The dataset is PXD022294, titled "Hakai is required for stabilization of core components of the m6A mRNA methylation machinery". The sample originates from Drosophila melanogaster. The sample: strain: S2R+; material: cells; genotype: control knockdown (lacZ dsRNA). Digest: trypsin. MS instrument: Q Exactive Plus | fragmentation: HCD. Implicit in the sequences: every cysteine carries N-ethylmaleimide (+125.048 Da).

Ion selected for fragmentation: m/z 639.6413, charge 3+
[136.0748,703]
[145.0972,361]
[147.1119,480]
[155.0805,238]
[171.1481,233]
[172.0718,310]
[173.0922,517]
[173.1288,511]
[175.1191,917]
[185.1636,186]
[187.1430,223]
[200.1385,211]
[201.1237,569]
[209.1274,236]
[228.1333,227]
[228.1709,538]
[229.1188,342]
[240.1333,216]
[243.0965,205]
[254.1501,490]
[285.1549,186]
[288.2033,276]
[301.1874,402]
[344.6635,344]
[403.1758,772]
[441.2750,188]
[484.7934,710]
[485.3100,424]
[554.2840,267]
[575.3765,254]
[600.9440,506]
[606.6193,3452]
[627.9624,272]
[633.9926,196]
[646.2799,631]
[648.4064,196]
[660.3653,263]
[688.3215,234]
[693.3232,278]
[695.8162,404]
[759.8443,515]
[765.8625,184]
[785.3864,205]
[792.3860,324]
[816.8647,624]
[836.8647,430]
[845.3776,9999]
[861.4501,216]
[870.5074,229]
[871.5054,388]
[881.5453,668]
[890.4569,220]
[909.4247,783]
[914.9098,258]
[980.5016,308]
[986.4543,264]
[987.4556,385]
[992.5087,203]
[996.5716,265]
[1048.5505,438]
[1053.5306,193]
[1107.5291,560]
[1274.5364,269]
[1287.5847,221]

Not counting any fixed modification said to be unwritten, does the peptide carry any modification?
No, none.

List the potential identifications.
VKGNQVFCLDRECR
Confidence in the match: confident, 99%

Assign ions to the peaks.
172.07 [internal-GN], 175.12 [y(1)], 200.14 [internal-QV-CO], 201.12 [internal-LD-CO], 228.13 [internal-QV], 228.17 [b(2)], 229.12 [internal-LD], 344.66 [y(4)++], 403.18 [y(2)], 606.62 [y(13)+++], 646.28 [y(8)++], 688.32 [y(4)], 695.82 [y(9)++], 759.84 [y(10)++], 816.86 [y(11)++], 836.86 [y(12)-NH3++], 845.38 [y(12)++], 909.42 [y(13)++], 1274.54 [y(8)-NH3]